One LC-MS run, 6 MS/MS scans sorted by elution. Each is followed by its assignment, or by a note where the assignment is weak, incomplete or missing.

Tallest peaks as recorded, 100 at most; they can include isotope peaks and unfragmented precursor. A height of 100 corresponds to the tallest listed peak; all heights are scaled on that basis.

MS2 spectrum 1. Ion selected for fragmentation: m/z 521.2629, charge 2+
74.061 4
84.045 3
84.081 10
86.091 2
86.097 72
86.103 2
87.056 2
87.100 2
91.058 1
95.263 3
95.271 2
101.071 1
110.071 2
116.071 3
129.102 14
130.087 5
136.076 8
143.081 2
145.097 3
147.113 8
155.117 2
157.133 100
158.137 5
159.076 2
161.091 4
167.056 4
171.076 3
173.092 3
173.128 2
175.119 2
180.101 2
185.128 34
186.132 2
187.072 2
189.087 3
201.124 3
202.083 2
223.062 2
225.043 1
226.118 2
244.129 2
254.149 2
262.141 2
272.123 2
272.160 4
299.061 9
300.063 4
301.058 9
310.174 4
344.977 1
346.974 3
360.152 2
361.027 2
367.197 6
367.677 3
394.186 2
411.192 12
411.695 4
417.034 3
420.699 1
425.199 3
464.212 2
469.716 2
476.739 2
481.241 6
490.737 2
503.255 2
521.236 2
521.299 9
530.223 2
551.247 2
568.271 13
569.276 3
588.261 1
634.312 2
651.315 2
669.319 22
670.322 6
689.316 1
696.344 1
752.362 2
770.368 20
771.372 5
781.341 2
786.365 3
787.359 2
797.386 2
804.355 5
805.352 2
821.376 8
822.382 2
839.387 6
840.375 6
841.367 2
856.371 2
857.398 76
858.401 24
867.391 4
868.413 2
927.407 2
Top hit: ALSTTSNGYK
Match confidence: 99%
Organism: Segatella baroniae
Observed mass: 1040.511 Da
Marked peaks: 74.061 is immonium T; 84.081 is immonium K-NH3; 86.097 is immonium L/I; 87.056 is immonium N; 87.100 is immonium L/I M+1; 129.102 is y1-H2O; 130.087 is y1-NH3; 136.076 is immonium Y; 147.113 is y1; 157.133 is a2; 158.137 is a2 M+1; 161.091 is int(ST-CO); 171.076 is int(ST-H2O); 173.128 is int(LS-CO); 185.128 is b2; 186.132 is b2 M+1; 189.087 is int(ST); 201.124 is int(LS); 202.083 is int(SN); 254.149 is b3-H2O; 272.160 is b3; 310.174 is y2; 360.152 is int(TSNG); 367.197 is y3; 464.212 is y4-NH3; 476.739 is y9-H2O(2+); 481.241 is y4; 551.247 is y5-NH3; 568.271 is y5; 569.276 is y5 M+1; 651.315 is y6-H2O; 669.319 is y6; 670.322 is y6 M+1; 752.362 is y7-H2O; 770.368 is y7; 771.372 is y7 M+1; 839.387 is y8-H2O; 840.375 is y8-NH3; 857.398 is y8; 858.401 is y8 M+1

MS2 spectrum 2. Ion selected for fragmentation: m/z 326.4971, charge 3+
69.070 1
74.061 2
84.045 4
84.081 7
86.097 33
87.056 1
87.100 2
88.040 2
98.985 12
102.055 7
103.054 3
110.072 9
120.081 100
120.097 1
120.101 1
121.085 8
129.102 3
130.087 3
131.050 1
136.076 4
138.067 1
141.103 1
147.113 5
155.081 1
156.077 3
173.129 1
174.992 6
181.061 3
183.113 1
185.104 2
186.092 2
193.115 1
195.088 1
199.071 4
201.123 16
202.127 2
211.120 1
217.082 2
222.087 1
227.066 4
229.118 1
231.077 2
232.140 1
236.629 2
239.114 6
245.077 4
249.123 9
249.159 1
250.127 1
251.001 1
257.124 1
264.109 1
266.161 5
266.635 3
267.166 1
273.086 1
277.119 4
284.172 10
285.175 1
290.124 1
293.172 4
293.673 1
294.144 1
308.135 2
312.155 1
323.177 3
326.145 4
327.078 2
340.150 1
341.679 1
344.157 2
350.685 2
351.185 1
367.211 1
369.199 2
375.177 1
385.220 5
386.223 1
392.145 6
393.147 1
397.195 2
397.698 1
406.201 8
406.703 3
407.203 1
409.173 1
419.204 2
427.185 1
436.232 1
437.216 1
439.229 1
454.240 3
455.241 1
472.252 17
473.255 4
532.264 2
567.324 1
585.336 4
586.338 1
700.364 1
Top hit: FEDLSTHK with an M+1 precursor
Match confidence: 99%
Organism: Segatella baroniae
Observed mass: 976.469 Da (M+1 peak)
Marked peaks: 74.061 is y1(2+); 84.045 is immonium E-H2O; 84.081 is immonium K-NH3; 86.097 is immonium L/I; 87.100 is immonium L/I M+1; 88.040 is immonium D; 102.055 is immonium E; 110.072 is immonium H; 120.081 is immonium F; 121.085 is immonium F M+1; 129.102 is y1-H2O; 130.087 is y1-NH3; 147.113 is y1; 173.129 is int(LS-CO); 183.113 is int(LS-H2O); 193.115 is y3(2+); 201.123 is int(LS); 202.127 is int(LS) M+1; 211.120 is int(TH-CO); 217.082 is int(ED-CO); 227.066 is int(ED-H2O); 229.118 is int(DL); 236.629 is y4(2+); 239.114 is int(TH); 245.077 is int(ED); 249.123 is a2; 250.127 is a2 M+1; 266.161 is y2-H2O; 267.166 is y2-H2O M+1; 277.119 is b2; 284.172 is y2; 285.175 is y2 M+1; 293.172 is y5(2+); 293.673 is y5(2+) M+1; 308.135 is int(STH-H2O); 326.145 is int(STH); 341.679 is y6-H2O(2+); 350.685 is y6(2+); 351.185 is y6(2+) M+1; 367.211 is y3-H2O; 385.220 is y3; 386.223 is y3 M+1; 392.145 is b3; 393.147 is b3 M+1; 406.201 is y7-H2O(2+); 406.703 is y7-H2O(2+) M+1; 407.203 is y7-H2O(2+) M+2; 439.229 is int(LSTH); 454.240 is y4-H2O; 455.241 is y4-H2O M+1; 472.252 is y4; 473.255 is y4 M+1; 567.324 is y5-H2O; 585.336 is y5; 586.338 is y5 M+1; 700.364 is y6

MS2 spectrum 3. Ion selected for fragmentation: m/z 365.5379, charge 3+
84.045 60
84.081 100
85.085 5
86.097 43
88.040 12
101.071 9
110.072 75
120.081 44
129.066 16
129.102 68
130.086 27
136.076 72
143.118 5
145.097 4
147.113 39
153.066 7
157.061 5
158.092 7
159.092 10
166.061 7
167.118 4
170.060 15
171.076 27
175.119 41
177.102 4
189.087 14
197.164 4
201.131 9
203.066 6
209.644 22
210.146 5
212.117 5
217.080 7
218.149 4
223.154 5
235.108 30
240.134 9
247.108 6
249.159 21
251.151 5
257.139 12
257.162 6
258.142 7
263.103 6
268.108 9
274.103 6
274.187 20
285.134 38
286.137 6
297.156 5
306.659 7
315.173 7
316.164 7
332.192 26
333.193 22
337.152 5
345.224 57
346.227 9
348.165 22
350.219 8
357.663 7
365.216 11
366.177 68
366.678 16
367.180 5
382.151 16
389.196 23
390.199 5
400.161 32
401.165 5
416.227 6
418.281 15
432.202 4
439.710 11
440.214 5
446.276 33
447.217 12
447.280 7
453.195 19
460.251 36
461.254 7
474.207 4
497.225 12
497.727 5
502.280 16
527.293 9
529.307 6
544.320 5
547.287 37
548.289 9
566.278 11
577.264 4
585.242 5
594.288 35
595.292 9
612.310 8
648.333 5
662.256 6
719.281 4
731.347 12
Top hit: KGFITSDAVR with an M+1 precursor
Match confidence: 99%
Organism: Segatella baroniae
Observed mass: 1093.592 Da (M+1 peak)
Marked peaks: 84.081 is immonium K-NH3; 85.085 is immonium K-NH3 M+1; 86.097 is immonium L/I; 88.040 is immonium D; 120.081 is immonium F; 158.092 is y1-NH3; 175.119 is y1; 257.162 is y2-NH3; 274.103 is int(SDA); 274.187 is y2; 286.137 is int(DAV); 316.164 is b3-NH3; 345.224 is y3; 346.227 is y3 M+1; 418.281 is a4; 446.276 is b4; 447.280 is b4 M+1; 460.251 is y4; 461.254 is y4 M+1; 547.287 is y5; 548.289 is y5 M+1; 648.333 is y6

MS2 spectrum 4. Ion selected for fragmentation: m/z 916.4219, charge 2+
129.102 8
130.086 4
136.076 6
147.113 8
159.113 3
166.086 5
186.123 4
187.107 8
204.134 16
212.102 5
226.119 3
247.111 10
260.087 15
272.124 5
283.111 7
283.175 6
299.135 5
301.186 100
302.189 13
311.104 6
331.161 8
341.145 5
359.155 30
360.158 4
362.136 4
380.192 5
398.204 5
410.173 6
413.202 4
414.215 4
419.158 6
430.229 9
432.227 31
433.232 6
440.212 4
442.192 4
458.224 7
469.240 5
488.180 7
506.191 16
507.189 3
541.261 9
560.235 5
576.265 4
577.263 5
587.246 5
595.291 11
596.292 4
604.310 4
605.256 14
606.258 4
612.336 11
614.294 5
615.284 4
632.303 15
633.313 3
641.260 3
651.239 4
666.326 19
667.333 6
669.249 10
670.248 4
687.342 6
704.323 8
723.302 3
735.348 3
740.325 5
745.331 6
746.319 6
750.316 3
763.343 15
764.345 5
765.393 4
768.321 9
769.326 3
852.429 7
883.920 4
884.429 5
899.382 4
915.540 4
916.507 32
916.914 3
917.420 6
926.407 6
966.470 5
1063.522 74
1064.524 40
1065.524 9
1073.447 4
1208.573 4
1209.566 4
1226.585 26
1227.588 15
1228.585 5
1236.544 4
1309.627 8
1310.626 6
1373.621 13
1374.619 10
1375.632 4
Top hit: VSGDVM[Oxidation]YPNSVAYMPGK with an M+1 precursor
Match confidence: 99%
Organism: Segatella baroniae
Observed mass: 1830.829 Da (M+1 peak)
Marked peaks: 129.102 is y1-H2O; 130.086 is y1-NH3; 136.076 is immonium Y; 147.113 is y1; 159.113 is a2; 186.123 is y2-H2O; 187.107 is b2; 204.134 is y2; 212.102 is int(PN); 226.119 is b3-H2O; 247.111 is int(VM[Oxidation]); 260.087 is int(SGD); 272.124 is int(GDV); 283.111 is int(M[Oxidation]Y-CO); 283.175 is y3-H2O; 299.135 is int(PNS); 301.186 is y3; 302.189 is y3 M+1; 311.104 is int(M[Oxidation]Y); 331.161 is a4; 341.145 is b4-H2O; 359.155 is b4; 360.158 is b4 M+1; 362.136 is int(DVM[Oxidation]); 398.204 is int(PNSV); 410.173 is int(VM[Oxidation]Y); 414.215 is y4-H2O; 419.158 is int(GDVM[Oxidation]); 430.229 is a5; 432.227 is y4; 433.232 is y4 M+1; 440.212 is b5-H2O; 458.224 is b5; 469.240 is int(PNSVA); 541.261 is b6-CH4SO; 577.263 is a6; 587.246 is b6-H2O; 595.291 is y5; 596.292 is y5 M+1; 605.256 is b6; 606.258 is b6 M+1; 632.303 is int(PNSVAY); 666.326 is y6; 667.333 is y6 M+1; 704.323 is b7-CH4SO; 740.325 is a7; 750.316 is b7-H2O; 765.393 is y7; 768.321 is b7; 769.326 is b7 M+1; 852.429 is y8; 883.920 is precursor-CH4SO(2+); 884.429 is precursor-CH4SO(2+) M+1; 966.470 is y9; 1063.522 is y10; 1064.524 is y10 M+1; 1065.524 is y10 M+2; 1208.573 is y11-H2O; 1209.566 is y11-H2O M+1; 1226.585 is y11; 1227.588 is y11 M+1; 1228.585 is y11 M+2; 1236.544 is b12; 1309.627 is y12-CH4SO; 1310.626 is y12-CH4SO M+1; 1373.621 is y12; 1374.619 is y12 M+1; 1375.632 is y12 M+2

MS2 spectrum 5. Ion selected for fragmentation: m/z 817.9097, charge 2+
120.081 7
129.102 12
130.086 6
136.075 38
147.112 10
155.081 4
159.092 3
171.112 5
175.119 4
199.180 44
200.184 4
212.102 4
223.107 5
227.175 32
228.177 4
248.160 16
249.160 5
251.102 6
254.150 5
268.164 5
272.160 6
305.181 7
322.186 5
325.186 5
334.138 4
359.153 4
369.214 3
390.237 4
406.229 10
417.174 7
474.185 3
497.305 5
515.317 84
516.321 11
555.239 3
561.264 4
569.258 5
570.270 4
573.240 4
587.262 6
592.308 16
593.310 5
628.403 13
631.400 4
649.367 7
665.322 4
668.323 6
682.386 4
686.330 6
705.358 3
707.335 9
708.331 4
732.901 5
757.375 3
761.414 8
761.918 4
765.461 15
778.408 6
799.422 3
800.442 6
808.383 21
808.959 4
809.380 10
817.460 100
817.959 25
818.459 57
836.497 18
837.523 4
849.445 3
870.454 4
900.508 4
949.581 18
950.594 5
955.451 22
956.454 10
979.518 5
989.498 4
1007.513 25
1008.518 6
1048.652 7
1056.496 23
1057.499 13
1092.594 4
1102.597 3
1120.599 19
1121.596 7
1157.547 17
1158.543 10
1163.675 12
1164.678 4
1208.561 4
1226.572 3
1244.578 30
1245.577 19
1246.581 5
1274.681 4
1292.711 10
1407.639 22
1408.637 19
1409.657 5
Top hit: LLYSTTFTDWTSAK with an M+1 precursor
Match confidence: 99%
Organism: Segatella baroniae
Observed mass: 1633.805 Da (M+1 peak)
Marked peaks: 120.081 is immonium F; 129.102 is y1-H2O; 130.086 is y1-NH3; 136.075 is immonium Y; 147.112 is y1; 159.092 is immonium W; 199.180 is a2; 200.184 is a2 M+1; 227.175 is b2; 228.177 is b2 M+1; 305.181 is y3; 390.237 is b3; 406.229 is y4; 570.270 is y10-H2O(2+); 592.308 is y5; 593.310 is y5 M+1; 707.335 is y6; 708.331 is y6 M+1; 808.383 is y7; 809.380 is y7 M+1; 955.451 is y8; 956.454 is y8 M+1; 1056.496 is y9; 1057.499 is y9 M+1; 1157.547 is y10; 1158.543 is y10 M+1; 1226.572 is y11-H2O; 1244.578 is y11; 1245.577 is y11 M+1; 1246.581 is y11 M+2; 1407.639 is y12; 1408.637 is y12 M+1

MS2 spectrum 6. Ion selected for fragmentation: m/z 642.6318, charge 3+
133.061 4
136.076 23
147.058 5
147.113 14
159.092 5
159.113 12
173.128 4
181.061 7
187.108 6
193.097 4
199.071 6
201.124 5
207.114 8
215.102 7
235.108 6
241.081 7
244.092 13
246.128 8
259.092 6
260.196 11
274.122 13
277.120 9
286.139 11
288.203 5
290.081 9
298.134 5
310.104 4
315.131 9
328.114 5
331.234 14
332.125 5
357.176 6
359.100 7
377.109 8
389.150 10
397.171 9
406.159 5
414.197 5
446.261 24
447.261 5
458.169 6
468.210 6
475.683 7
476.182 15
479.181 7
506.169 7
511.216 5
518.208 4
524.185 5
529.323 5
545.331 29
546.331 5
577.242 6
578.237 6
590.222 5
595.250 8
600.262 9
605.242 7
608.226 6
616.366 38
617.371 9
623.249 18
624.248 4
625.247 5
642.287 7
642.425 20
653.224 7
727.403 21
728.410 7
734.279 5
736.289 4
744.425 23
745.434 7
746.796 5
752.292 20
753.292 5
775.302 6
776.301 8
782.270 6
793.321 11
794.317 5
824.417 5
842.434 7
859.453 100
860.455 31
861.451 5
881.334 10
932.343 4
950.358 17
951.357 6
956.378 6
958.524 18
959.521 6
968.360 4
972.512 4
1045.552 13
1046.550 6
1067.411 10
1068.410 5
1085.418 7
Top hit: VC[Propionamide]DSFEESVDQAVDALK
Match confidence: 75%
Observed mass: 1924.874 Da
Marked peaks: 147.113 is y1; 159.113 is int(SV-CO); 187.108 is int(SV); 207.114 is int(SF-CO); 215.102 is int(VD); 235.108 is int(SF); 241.081 is int(EE-H2O); 244.092 is int(DQ); 246.128 is a2; 259.092 is int(EE); 260.196 is y2; 274.122 is b2; 277.120 is int(FE); 286.139 is int(AVD); 290.081 is int(C[Propionamide]D); 315.131 is int(DQA); 331.234 is y3; 357.176 is int(AVDA); 359.100 is int(C[Propionamide]DS-H2O); 377.109 is int(C[Propionamide]DS); 389.150 is b3; 406.159 is int(FEE); 414.197 is int(VDQA); 446.261 is y4; 447.261 is y4 M+1; 458.169 is b4-H2O; 476.182 is b4; 479.181 is int(DSFE); 524.185 is int(C[Propionamide]DSF); 545.331 is y5; 546.331 is y5 M+1; 595.250 is a5; 605.242 is b5-H2O; 616.366 is y6; 617.371 is y6 M+1; 623.249 is b5; 624.248 is b5 M+1; 727.403 is y7-NH3; 728.410 is y7-NH3 M+1; 734.279 is b6-H2O; 744.425 is y7; 745.434 is y7 M+1; 752.292 is b6; 753.292 is b6 M+1; 859.453 is y8; 860.455 is y8 M+1; 861.451 is y8 M+2; 881.334 is b7; 950.358 is b8-H2O; 951.357 is b8-H2O M+1; 958.524 is y9; 959.521 is y9 M+1; 968.360 is b8; 1045.552 is y10; 1046.550 is y10 M+1

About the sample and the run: In terms of species, the sample is from Segatella baroniae B14. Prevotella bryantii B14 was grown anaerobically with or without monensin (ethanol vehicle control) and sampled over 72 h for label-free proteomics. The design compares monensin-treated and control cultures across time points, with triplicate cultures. The proteins underwent trypsin digestion. Instrument: Q Exactive HF, HCD.